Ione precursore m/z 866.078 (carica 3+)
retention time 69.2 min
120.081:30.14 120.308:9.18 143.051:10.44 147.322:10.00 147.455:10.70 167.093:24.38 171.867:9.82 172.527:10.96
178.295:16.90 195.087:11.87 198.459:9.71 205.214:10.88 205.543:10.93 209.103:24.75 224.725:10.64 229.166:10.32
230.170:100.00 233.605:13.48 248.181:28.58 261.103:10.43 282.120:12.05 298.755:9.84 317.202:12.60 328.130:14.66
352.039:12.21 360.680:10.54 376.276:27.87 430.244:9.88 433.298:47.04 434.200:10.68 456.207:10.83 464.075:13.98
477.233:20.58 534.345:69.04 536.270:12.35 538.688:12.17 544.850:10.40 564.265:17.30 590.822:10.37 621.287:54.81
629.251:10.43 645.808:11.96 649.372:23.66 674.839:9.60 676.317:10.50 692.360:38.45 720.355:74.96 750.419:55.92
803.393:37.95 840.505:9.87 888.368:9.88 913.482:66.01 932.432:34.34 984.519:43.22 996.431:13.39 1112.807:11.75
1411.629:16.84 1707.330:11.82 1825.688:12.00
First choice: [TMT6plex]-SC[Carbamidomethyl]SGVM[Oxidation]EFSTSGHAYTDTGK[TMT6plex]
Probability correct: 99%
Modifications: a TMT 6/10/11-plex tag on the N-terminus, carbamidomethylation on C2, oxidation on M6 and a TMT 6/10/11-plex tag on K20
Monoisotopic mass: 2595.1987 Da
Intensity explained: 69%
Backbone bonds with an ion: 13 of 19
Protein: Non-selective voltage-gated ion channel VDAC3 (Vdac3, Q5EBQ0)
Species: Mus musculus
Precursor neutral mass: 2595.212 Da
Order not shown by the fragments: M6-E7, F8-H13
Fragment matches: imm. F at 120.081, GH-CO internal at 167.093, GH internal at 195.087, HA internal at 209.103, tag ion at 230.170, SGH internal at 282.120, b1 at 317.202, y1 at 376.276, y2 at 433.298, b2 at 477.233, y3 at 534.345, a3 at 536.270, b3 at 564.265, b4 at 621.287, y4 at 649.372, y11-H2O^2+ at 674.839, a5 at 692.360, b5 at 720.355, y5 at 750.419, b6-CH4SO at 803.393, y6 at 913.482, b7-CH4SO at 932.432, y7 at 984.519, b7 at 996.431, b12-CH4SO at 1411.629

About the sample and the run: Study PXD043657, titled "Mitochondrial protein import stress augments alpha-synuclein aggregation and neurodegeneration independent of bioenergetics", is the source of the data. Source species: Mus musculus. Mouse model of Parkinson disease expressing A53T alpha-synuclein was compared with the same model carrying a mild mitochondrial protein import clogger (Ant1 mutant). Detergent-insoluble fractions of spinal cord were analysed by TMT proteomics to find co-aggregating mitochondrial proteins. Enzyme used for proteolysis: trypsin. The instrument used was Orbitrap Fusion Lumos.